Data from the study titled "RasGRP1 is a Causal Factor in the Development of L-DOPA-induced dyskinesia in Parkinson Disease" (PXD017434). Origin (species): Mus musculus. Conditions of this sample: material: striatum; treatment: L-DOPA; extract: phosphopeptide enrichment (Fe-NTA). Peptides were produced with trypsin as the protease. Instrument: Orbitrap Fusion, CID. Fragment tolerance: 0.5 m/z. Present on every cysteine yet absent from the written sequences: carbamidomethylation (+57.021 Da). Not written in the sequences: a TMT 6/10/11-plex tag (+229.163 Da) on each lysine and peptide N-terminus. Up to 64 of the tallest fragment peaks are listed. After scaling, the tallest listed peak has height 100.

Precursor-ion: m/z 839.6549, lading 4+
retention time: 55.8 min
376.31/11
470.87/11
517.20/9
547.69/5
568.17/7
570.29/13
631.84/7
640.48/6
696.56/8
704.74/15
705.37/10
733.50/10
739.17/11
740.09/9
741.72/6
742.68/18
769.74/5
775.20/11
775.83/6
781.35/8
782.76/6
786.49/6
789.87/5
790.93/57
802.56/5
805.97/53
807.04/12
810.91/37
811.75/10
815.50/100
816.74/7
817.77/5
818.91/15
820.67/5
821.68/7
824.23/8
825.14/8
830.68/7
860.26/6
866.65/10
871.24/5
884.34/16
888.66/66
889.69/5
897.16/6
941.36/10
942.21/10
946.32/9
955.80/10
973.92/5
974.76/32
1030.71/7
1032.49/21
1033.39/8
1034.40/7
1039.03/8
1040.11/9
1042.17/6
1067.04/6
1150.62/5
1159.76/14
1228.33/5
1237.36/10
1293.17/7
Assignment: RDS[+79.9663]SEGPPGSEGDGGGQSKPSSGGGVDK (65%) / RDSS[+79.9663]EGPPGSEGDGGGQSKPSSGGGVDK (30%)
The peaks do not settle the modification site.
Species: Mus musculus | Precursor neutral mass: 3354.590 Da
Peaks accounted for (best match): y1 (376.31) | b7-H3PO4++ (470.87) | b9-H3PO4++ (547.69) | b3-H3PO4 (570.29) | b11++ (704.74) | b12++ (733.50) | y11++ (739.17) | b13-H3PO4++ (741.72) | b5-H3PO4 (786.49) | b13++ (790.93) | y22+++ (805.97) | precursor-H3PO4++++ (815.50) | b5 (884.34) | y15++ (888.66) | b6 (941.36) | b26+++ (955.80) | y17++ (974.76) | y9 (1032.49) | y9 13C (1033.39) | y18++ (1039.03) | y21-H2O++ (1150.62) | y21++ (1159.76)